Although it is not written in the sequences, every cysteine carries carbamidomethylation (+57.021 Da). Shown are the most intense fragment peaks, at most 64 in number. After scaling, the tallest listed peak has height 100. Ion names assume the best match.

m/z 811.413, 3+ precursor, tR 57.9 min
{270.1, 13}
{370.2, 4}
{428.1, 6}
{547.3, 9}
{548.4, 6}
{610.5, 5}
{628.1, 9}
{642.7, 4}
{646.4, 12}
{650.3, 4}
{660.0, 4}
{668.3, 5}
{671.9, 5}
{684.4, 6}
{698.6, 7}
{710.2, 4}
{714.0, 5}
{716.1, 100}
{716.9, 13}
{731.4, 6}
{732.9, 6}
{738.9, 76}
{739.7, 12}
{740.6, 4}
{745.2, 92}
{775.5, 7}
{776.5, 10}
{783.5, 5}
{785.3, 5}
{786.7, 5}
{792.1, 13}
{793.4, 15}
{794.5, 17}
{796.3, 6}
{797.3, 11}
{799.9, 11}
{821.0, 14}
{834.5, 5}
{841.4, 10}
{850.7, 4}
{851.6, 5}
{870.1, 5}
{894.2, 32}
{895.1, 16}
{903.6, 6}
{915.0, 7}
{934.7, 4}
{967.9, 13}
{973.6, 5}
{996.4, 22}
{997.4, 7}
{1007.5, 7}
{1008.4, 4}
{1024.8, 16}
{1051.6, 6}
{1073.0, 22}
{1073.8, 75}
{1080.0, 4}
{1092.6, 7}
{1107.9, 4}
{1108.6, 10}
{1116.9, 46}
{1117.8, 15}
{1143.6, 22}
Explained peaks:
* 270.1 = b3-H2O
* 547.3 = y5
* 628.1 = y11 2+ or b7-H2O
* 646.4 = b7
* 684.4 = y6
* 714.0 = y13 2+
* 716.1 = y21 3+
* 738.9 = y22-H2O 3+
* 745.2 = y22 3+
* 775.5 = b8-H2O
* 785.3 = y7
* 792.1 = y15 2+
* 793.4 = b8
* 894.2 = y17 2+
* 967.9 = y18 2+
* 996.4 = y19 2+
* 1024.8 = y20 2+
* 1073.0 = y21 2+
* 1108.6 = y10-NH3
* 1116.9 = y22 2+
Leading candidate: VTSPGGFFGGVTAENIITHPSTSR (0.99)
Calculated monoisotopic mass: 2431.2132 Da
Cleavages seen: 12 of 23
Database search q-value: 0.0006

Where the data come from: Biological source: Cutibacterium granulosum DSM 20700. Protease: trypsin. Mass spectrometer Orbitrap Fusion Lumos, fragmentation CID. Fragments were measured at unit resolution, so match them within 0.5 m/z.